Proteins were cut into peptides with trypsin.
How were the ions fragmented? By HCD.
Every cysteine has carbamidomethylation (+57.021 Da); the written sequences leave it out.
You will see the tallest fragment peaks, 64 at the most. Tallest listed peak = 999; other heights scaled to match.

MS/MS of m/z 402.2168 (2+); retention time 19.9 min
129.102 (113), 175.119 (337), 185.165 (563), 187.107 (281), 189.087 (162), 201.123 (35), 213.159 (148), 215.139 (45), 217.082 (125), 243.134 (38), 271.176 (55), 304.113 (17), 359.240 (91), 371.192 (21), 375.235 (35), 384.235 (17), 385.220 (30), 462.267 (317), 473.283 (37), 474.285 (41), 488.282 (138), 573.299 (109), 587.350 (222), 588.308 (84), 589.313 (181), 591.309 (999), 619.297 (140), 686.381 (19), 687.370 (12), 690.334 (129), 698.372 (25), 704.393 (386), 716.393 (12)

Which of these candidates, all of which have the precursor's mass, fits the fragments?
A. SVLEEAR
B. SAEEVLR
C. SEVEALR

Answer C: SEVEALR. Matches (b and y ions) = 3 for A, 2 for B and 6 for C.

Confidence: firm, 99%
Fragment annotation:
175.119	y1 +R
359.240	y3 +AL
488.282	y4 +E
587.350	y5 +V
716.393	y6 +E
217.082	b2 +SE
271.176	y2-NH3
189.087	a2